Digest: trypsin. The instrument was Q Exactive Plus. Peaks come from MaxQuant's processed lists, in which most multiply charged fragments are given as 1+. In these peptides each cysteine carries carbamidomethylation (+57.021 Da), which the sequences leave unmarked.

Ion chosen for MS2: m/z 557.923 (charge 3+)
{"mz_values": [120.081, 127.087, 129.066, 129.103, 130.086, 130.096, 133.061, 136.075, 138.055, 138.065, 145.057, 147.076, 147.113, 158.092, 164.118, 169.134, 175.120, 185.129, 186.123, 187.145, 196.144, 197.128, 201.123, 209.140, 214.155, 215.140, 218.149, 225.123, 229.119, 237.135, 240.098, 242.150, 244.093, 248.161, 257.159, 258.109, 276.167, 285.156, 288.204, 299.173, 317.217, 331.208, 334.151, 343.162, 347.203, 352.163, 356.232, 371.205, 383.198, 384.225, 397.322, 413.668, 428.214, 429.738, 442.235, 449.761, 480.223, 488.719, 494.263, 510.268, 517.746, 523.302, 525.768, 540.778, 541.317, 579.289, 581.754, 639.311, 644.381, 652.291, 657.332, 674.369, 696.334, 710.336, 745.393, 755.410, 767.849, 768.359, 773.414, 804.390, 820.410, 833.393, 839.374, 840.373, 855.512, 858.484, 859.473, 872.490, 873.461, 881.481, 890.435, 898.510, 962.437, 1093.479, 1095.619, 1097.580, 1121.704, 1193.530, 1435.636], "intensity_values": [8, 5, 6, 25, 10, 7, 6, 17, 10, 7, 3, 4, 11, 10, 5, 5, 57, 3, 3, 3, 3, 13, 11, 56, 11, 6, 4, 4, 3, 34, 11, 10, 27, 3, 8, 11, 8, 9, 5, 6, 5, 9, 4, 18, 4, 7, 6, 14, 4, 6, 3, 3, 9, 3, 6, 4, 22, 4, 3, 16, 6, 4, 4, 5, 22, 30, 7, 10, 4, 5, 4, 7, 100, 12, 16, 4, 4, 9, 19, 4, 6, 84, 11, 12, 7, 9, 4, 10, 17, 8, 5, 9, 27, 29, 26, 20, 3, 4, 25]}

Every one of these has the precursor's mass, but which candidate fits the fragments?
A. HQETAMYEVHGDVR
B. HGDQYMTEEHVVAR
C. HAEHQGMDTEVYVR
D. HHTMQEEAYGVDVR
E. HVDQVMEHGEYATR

HVDQVMEHGEYATR, option E. Counting the matched b and y ions gives 3 for A, 2 for B, 2 for C, 3 for D and 19 for E.

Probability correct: 99%
Assignments: [(175.120, "y1"), (276.167, "y2"), (347.203, "y3"), (510.268, "y4"), (639.311, "y5"), (696.334, "y6"), (833.393, "y7"), (962.437, "y8"), (1093.479, "y9"), (1435.636, "y12"), (767.849, "y13++"), (237.135, "b2"), (352.163, "b3"), (480.223, "b4"), (579.289, "b5"), (710.336, "b6"), (839.374, "b7"), (488.719, "b8++"), (581.754, "b10++"), (158.092, "y1-NH3"), (652.291, "y11-NH3++"), (334.151, "b3-H2O"), (209.140, "a2"), (244.093, "int(DQ)"), (343.162, "int(VDQ)"), (136.075, "imm(Y)"), (840.373, "b7 iso1")]